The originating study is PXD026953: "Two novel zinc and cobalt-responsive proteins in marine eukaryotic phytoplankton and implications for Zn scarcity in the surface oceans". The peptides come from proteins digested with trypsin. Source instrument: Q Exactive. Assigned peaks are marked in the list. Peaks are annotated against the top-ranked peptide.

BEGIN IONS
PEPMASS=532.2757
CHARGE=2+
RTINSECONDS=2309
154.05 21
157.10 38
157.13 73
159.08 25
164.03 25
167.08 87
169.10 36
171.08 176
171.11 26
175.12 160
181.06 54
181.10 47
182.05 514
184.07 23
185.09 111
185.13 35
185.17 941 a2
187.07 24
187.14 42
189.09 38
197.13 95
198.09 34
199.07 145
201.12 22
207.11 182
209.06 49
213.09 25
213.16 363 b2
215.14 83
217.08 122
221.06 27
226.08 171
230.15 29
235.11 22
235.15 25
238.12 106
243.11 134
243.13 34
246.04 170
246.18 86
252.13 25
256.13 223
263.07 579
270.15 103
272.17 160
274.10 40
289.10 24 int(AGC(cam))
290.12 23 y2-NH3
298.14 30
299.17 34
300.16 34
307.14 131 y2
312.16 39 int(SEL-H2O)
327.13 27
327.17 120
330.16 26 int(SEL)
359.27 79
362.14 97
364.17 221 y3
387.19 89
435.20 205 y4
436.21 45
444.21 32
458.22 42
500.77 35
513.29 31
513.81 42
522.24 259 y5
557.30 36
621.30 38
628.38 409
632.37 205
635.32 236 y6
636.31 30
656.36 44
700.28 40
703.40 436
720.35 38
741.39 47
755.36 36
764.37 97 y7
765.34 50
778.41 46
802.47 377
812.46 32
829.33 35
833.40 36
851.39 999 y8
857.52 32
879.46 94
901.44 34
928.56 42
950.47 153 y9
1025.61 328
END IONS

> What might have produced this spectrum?
1) IVSELSAGC(cam)K | 0.99
Looks chimeric with: NQPSAAPATKPGVSLR, 3+, precursor 531.96. Ions: 175.12 -> y1, 243.11 -> b2, 628.38 -> y6, 857.52 -> y8, 928.56 -> y9, 1025.61 -> y10